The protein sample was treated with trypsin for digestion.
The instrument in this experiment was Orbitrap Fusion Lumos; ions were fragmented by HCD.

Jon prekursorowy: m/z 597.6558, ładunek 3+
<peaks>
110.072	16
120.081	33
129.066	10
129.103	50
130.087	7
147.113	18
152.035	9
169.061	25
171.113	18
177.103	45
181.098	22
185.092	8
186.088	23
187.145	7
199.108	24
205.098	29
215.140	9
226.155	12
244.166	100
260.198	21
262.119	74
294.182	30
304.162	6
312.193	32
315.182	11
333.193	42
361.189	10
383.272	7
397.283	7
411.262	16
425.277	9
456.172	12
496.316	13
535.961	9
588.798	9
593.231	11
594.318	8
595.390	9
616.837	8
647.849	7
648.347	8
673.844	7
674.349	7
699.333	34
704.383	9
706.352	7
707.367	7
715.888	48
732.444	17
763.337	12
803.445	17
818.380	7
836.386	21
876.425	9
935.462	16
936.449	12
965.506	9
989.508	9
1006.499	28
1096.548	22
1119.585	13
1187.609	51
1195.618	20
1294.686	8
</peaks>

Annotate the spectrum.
{"imm(H)": 110.072, "imm(F)": 120.081, "y1-H2O": 129.103, "y1-NH3": 130.087, "y1": 147.113, "int AV": 171.113, "a2": 177.103, "int PT-H2O": 181.098, "int TL-CO": 187.145, "int PT": 199.108, "b2": 205.098, "int TL": 215.140, "y2-H2O": 226.155, "y2": 244.166, "b3": 262.119, "int PTL-H2O": 294.182, "int PTL": 312.193, "a4": 333.193, "b4": 361.189, "int LIAV": 397.283, "int VPTL": 411.262, "int PTLI": 425.277, "int PEND": 456.172, "int PTLIA": 496.316, "y11++": 616.837, "y6": 699.333, "y13++": 715.888, "y7-H2O": 818.380, "y7": 836.386, "y8": 935.462, "y9": 1006.499, "y10": 1119.585}

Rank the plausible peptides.
- GFGVPTLIAVHPENDPK [confident, 99%]